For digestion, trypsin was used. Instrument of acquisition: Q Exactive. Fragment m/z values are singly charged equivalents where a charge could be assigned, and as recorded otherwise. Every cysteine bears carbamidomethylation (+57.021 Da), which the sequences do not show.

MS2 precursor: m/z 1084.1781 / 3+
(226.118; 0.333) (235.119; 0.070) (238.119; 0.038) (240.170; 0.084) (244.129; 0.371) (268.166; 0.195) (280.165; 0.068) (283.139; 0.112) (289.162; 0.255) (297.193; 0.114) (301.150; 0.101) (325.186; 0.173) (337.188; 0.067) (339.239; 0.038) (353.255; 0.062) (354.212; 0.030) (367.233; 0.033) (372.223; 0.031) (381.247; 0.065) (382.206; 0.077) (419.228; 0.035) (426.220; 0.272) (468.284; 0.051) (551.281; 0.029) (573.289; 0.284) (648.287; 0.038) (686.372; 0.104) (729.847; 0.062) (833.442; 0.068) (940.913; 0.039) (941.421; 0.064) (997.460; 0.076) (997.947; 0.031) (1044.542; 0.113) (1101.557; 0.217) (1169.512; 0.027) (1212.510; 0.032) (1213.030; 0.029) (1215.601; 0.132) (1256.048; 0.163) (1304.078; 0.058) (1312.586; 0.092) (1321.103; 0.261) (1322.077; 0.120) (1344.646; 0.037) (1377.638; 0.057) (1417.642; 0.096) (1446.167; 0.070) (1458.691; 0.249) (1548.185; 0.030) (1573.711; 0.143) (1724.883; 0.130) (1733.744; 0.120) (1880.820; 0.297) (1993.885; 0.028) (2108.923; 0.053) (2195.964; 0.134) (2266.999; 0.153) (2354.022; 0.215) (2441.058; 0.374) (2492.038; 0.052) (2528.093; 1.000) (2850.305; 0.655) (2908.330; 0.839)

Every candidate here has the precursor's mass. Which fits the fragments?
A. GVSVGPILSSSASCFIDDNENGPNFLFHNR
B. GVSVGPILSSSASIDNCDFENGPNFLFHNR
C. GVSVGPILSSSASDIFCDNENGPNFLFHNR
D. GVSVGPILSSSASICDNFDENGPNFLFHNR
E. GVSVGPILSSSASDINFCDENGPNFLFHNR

Selected: C, GVSVGPILSSSASDIFCDNENGPNFLFHNR. Totals of matched b and y ions: 23 for A, 22 for B, 28 for C, 20 for D and 24 for E.

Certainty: 0.99
Assignments: y2+ 289.162, y3+ 426.220, y4+ 573.289, y5+ 686.372, y6+ 833.442, y8+ 1044.542, y9+ 1101.557, y9++ 551.281, y10+ 1215.601, y11+ 1344.646, y12+ 1458.691, y12++ 729.847, y13+ 1573.711, y14+ 1733.744, y15+ 1880.820, y15++ 940.913, y16+ 1993.885, y16++ 997.460, y17+ 2108.923, y18+ 2195.964, y19+ 2266.999, y20+ 2354.022, y21+ 2441.058, y22+ 2528.093, y23++ 1321.103, y24++ 1377.638, y26+ 2908.330, b3+ 244.129, y21-NH3++ 1212.510, y22-NH3++ 1256.048, y23-NH3++ 1312.586, y25-NH3++ 1417.642, y26-NH3++ 1446.167, b3-H2O+ 226.118, b4-H2O+ 325.186, b5-H2O+ 382.206, internal GPI 268.166, internal VGPI 367.233, internal GPIL 381.247, y15++ isotope 941.421